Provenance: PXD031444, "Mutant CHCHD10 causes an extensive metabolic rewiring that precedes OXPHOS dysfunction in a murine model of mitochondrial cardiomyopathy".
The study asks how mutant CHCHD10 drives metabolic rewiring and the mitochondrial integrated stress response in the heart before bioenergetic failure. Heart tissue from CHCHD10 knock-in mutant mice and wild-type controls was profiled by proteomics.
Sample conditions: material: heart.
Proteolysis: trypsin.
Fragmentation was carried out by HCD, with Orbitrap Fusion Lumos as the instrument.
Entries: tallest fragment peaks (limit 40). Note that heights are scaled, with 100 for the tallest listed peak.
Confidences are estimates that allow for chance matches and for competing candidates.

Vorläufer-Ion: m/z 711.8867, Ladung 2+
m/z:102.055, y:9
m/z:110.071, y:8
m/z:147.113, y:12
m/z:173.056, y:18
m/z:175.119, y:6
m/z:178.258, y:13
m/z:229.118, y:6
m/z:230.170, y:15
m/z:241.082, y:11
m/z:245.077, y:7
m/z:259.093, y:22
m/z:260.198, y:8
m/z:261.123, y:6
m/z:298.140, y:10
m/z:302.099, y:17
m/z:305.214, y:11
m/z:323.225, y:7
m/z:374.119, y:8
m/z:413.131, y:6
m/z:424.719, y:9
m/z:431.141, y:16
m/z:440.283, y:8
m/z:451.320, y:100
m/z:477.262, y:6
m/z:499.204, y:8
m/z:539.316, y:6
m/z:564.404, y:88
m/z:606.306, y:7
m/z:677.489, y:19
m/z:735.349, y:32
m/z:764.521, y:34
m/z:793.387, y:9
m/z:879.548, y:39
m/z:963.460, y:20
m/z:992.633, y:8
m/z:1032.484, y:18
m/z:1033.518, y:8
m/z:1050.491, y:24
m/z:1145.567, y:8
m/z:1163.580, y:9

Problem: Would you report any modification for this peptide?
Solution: Affirmative: a TMTpro tag on K10.

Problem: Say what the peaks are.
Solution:
ion	m/z
y1	451.320
y2	564.404
y3	677.489
y4	764.521
y5	879.548
y6	992.633
b2	173.056
b3	302.099
b4	431.141
b4-H2O	413.131
internal LD	229.118
internal EE-H2O	241.082
internal DE	245.077
internal EE	259.093
internal DEE	374.119
immonium E	102.055
intact tag	305.214

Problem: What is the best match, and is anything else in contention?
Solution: GDEELDSLIK(tmtpro) - near certain, 99%

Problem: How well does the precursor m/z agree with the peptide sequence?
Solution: A theoretical m/z of 711.8860 puts the error at +1.0 ppm.

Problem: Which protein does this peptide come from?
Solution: Histone H2A.Z (H2az1, P0C0S6), residues 93 to 102 (not unique: other genes encoding it, 1).

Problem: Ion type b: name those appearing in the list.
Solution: b2, b3 and b4.

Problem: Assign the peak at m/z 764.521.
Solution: That peak, m/z 764.521, is y4: the last 4 residues (SLIK), charge 1+.